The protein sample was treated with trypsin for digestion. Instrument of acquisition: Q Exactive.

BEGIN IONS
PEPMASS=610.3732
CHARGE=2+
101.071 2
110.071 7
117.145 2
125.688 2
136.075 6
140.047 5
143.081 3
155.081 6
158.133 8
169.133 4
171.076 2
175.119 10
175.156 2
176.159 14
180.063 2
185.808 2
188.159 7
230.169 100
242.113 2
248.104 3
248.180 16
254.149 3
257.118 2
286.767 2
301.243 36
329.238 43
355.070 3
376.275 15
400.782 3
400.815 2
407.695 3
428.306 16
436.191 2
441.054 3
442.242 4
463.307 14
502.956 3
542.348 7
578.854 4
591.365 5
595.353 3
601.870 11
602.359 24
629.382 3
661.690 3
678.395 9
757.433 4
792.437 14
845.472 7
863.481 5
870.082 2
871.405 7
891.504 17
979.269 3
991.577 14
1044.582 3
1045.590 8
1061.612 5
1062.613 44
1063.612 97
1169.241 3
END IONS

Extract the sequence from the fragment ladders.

Precursor at m/z 610.3732 and 2+, hence neutral mass 1218.732 Da.

Starting from water plus a proton (19.018), the y series reads from the C-terminus:
y1 376.275: +357.257 = K(+229.16)
y2 463.307: +87.032 = S
y3 591.365: +128.058 = Q
y4 678.395: +87.030 = S
y5 792.437: +114.042 = N
y6 891.504: +99.067 = V
From the last y ion up to MH+: 328.24 = V with the terminal +229.16

b-ion series, N-terminus onward, starting at 1.007 (a proton):
b1 329.238: +328.231 = V with the terminal +229.16
b2 428.306: +99.068 = V
b3 542.348: +114.042 = N
b4 629.382: +87.034 = S
b5 757.433: +128.051 = Q
Last b ion to whole peptide (MH+, less water): 444.30 = tentatively K(+229.16) + S, order unknown

[TMT6plex]-VVNSQSK[TMT6plex], calculated mass 1218.734 Da, is the peptide that was matched.

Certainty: almost certain, 99%
Marked peaks: 101.071 imm(Q), 230.169 cleaved tag, 301.243 a1, 329.238 b1, 376.275 y1, 428.306 b2, 463.307 y2, 542.348 b3, 591.365 y3, 629.382 b4, 678.395 y4, 757.433 b5, 792.437 y5, 891.504 y6